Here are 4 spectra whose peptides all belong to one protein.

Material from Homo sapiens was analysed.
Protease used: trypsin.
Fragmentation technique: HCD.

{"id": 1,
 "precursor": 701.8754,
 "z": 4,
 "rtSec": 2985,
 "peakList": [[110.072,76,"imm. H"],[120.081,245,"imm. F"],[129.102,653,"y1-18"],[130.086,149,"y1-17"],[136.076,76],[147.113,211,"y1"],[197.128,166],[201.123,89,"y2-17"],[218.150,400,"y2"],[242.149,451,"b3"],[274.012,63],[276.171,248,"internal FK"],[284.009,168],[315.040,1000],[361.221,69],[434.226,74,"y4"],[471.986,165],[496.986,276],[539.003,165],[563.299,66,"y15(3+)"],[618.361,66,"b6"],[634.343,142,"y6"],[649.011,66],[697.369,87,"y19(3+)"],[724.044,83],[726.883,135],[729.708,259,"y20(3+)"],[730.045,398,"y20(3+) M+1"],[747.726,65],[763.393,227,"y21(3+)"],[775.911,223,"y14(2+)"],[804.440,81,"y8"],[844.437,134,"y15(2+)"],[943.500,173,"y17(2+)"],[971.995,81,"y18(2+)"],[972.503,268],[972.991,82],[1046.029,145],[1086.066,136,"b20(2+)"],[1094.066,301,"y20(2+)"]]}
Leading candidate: GALFKTPFGPTHVNRTFEGLSLSEAK, probability 0.99

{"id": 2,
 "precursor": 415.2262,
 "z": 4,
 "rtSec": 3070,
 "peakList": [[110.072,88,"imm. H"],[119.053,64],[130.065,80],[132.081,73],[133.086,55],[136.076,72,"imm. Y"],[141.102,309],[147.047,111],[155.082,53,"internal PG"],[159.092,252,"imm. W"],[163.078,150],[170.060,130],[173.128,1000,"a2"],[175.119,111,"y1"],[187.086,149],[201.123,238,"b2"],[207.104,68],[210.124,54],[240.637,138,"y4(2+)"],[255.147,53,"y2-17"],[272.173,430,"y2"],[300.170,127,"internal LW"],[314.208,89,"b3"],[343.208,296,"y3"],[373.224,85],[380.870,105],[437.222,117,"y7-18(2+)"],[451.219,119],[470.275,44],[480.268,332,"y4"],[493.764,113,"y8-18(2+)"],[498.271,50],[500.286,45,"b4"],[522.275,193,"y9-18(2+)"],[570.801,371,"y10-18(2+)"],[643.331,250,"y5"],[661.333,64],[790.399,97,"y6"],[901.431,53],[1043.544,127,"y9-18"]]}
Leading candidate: SLLWPGLTFYHAPR, probability 0.99

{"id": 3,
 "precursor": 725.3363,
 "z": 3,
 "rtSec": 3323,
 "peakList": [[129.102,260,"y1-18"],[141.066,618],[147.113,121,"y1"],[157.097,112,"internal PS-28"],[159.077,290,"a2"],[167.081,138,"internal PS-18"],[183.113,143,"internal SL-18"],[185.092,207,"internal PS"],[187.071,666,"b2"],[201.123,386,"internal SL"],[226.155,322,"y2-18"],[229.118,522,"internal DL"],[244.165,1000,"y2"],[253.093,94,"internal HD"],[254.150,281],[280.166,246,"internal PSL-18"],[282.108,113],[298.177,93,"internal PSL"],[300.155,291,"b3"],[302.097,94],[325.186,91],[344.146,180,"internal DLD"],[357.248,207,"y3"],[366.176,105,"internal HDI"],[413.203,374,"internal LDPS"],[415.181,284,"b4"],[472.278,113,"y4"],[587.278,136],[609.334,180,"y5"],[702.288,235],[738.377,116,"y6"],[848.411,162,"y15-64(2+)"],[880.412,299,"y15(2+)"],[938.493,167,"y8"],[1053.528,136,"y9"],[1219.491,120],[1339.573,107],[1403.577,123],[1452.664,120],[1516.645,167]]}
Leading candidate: ADLDPSLDFM[Oxidation]DSLEHDIPK, probability 0.99

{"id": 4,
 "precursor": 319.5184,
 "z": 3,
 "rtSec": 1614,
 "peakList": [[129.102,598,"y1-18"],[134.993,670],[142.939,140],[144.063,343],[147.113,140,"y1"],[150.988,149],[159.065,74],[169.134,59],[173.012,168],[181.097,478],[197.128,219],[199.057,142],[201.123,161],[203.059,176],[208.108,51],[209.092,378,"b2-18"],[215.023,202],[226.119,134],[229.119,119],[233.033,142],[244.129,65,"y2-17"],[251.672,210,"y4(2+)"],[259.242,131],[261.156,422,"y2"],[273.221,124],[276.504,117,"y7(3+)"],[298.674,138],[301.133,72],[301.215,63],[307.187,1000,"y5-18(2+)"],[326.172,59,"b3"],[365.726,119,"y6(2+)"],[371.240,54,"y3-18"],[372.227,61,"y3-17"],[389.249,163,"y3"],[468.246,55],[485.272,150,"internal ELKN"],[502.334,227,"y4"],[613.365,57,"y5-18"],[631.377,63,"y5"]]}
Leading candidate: EPVELKNK, probability 0.99

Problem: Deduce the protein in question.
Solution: Radial spoke head protein 9 homolog (RSPH9, Q9H1X1).

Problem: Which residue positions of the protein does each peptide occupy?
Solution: GALFKTPFGPTHVNRTFEGLSLSEAK (157-182), EPVELKNK (192-199), ADLDPSLDFMDSLEHDIPK (205-223), SLLWPGLTFYHAPR (241-254).

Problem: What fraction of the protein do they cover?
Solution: Coverage: 67 of 276 residues, 24%.